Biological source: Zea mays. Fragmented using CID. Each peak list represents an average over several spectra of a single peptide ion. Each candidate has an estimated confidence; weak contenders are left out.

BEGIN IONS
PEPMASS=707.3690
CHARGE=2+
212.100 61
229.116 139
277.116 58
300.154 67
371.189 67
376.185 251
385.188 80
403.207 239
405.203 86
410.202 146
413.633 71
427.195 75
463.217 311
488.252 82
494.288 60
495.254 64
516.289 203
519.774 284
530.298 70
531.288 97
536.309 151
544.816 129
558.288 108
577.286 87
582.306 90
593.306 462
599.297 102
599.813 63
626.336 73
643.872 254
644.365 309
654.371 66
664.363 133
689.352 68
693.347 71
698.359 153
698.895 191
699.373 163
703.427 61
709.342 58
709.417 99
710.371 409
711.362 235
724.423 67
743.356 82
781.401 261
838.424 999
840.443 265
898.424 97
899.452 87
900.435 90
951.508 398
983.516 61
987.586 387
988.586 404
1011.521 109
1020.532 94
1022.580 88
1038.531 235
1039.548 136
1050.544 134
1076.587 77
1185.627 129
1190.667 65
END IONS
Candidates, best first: {"DLFSLGAGHLPMR": "confident"}
Molecular formula: C63H100N18O17S
Theoretical neutral mass: 1412.7235 Da
Intensity explained: 54%
Bond coverage: 8 of 12
Annotation: 838.424 (y8) | 593.306 (y11²⁺) | 710.371 (y6) | 951.508 (y9) | 463.217 (b4) | 519.774 (y10²⁺) | 781.401 (y7) | 376.185 (b3) | 403.207 (y3) | 711.362 (y6 isotope) | 1038.531 (y10) | 516.289 (y4) | 698.359 (prec-H2O²⁺) | 229.116 (b2) | 1039.548 (y10 isotope) | 1185.627 (y11) | 1011.521 (b10) | 558.288 (b5-H2O) | 898.424 (b9) | 1020.532 (y10-H2O) | 405.203 (FSLG internal) | 743.356 (b8-H2O) | 693.347 (y6-NH3) | 983.516 (a10)